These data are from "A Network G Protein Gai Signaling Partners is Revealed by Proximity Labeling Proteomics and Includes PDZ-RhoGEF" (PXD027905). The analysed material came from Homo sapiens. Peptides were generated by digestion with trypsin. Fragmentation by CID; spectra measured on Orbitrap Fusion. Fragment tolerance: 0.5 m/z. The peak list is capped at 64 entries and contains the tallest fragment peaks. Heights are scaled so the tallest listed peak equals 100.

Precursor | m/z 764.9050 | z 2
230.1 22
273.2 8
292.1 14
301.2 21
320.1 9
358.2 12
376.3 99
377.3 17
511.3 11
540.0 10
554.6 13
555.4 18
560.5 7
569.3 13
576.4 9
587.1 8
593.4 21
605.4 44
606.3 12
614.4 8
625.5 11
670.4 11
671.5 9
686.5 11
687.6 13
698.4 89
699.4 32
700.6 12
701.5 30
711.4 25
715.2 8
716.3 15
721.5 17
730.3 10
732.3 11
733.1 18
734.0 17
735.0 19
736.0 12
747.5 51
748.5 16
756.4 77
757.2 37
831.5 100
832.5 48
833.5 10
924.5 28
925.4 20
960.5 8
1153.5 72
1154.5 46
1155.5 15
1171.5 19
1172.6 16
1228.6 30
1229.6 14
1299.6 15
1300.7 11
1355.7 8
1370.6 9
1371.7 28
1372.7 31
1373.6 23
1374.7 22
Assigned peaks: {"a1": 273.2, "b1": 301.2, "b2": 358.2, "y1": 376.3, "y1 13C": 377.3, "b4": 569.3, "y4": 605.4, "y4 13C": 606.3, "a5": 670.4, "b5": 698.4, "b5 13C": 699.4, "y5-H2O": 716.3, "prec-H2O^2+": 756.4, "y6": 831.5, "y6 13C": 832.5, "b7": 924.5, "b7 13C": 925.4, "y7": 960.5, "b10": 1153.5, "b10 13C": 1154.5, "y9": 1171.5, "y9 13C": 1172.6, "y10": 1228.6, "y10 13C": 1229.6}
Peptide: [TMT6plex]-AGPNEPEGGDK[TMT6plex]
Reliability: 99%
Could also be: n/a
Mods: a TMT 6/10/11-plex tag on the N-terminus and a TMT 6/10/11-plex tag on K11
Error: +1.3 ppm
Bonds covered: 6 of 10
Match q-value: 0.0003